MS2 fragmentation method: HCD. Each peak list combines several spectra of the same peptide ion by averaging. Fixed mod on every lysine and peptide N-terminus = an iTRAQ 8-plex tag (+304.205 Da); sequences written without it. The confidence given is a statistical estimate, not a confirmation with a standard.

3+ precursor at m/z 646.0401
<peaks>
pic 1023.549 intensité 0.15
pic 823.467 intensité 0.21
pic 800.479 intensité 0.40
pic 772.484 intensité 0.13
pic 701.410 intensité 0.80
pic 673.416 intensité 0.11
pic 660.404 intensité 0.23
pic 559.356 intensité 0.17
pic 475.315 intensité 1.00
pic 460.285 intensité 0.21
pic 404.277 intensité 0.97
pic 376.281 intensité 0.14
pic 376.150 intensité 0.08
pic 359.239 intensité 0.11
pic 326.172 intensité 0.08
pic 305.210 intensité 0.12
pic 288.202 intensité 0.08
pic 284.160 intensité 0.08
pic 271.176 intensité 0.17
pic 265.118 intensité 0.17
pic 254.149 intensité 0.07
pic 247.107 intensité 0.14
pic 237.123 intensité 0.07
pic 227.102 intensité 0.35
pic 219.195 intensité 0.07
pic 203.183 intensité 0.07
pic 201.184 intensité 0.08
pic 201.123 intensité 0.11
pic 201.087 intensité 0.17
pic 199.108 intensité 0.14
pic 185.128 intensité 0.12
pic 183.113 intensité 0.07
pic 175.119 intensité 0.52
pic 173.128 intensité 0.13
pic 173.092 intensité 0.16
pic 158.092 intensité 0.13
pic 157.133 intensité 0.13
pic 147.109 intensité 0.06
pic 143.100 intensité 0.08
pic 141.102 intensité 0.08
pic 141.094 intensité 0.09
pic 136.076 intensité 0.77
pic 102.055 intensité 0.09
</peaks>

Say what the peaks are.
- y(1) +R, 175.12
- y(2) +L, 288.20
- y(3) +A, 359.24
- y(4) +T, 460.29
- y(5) +V, 559.36
- y(6) +T, 660.40
- y(7) +Y, 823.47
- y(9) +AE, 1023.55
- b(1) +V, 404.28
- b(2) +A, 475.32
- b(4) +PE, 701.41
- b(5) +V, 800.48
- y(1)-17, 158.09
- y(2)-17, 271.18
- a(1), 376.28
- a(4), 673.42
- a(5), 772.48
- internal IA-28, 157.13
- internal TA, 173.09
- internal TV-28, 173.13
- internal TV-18, 183.11
- internal IA, 185.13
- internal PE-28, 199.11
- internal AE, 201.09
- internal TV, 201.12
- internal PE, 227.10
- internal YT-28, 237.12
- internal YT-18, 247.11
- internal YT, 265.12
- internal PEV, 326.17
- immonium E, 102.06
- immonium Y, 136.08
- whole tag, 305.21

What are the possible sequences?
VAPEVIAEYTVTALR
Confidence: 99%

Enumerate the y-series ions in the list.
y1, y2, y3, y4, y5, y6, y7 and y9.